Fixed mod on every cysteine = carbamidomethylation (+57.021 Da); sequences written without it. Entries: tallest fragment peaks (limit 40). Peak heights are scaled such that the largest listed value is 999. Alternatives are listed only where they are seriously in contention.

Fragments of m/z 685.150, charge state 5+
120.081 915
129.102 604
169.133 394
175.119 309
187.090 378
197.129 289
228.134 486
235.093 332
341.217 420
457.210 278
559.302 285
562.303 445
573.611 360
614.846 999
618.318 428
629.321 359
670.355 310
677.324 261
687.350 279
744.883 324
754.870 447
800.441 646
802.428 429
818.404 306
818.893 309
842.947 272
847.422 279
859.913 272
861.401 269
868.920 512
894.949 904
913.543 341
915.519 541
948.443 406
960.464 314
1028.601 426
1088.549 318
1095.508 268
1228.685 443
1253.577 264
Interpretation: FKQQHEDNKYFLGTPVMEPAFIIQHFAGK as its M+1 isotope (90%)
Calculated monoisotopic mass: 3419.7125 Da
Organism: Homo sapiens
Stretches of unproven order: F1-D7, N8-G13, P15-V16, M17-E18, P19-F21, H25-K29
Interpreted peaks: 120.08 = immonium F; 129.10 = y1-H2O; 169.13 = internal PV-CO; 197.13 = internal PV; 457.21 = b7++; 559.30 = y5; 562.30 = y15+++; 614.85 = y11++; 670.36 = y12-H2O++; 687.35 = y6; 744.88 = y13++; 800.44 = y7; 818.40 = b13++; 842.95 = y15++; 859.91 = b14-H2O++; 868.92 = b14++; 913.54 = y8; 1228.69 = y11

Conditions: Taxon: Homo sapiens. The digest was prepared with trypsin. Fragmentation was carried out by HCD.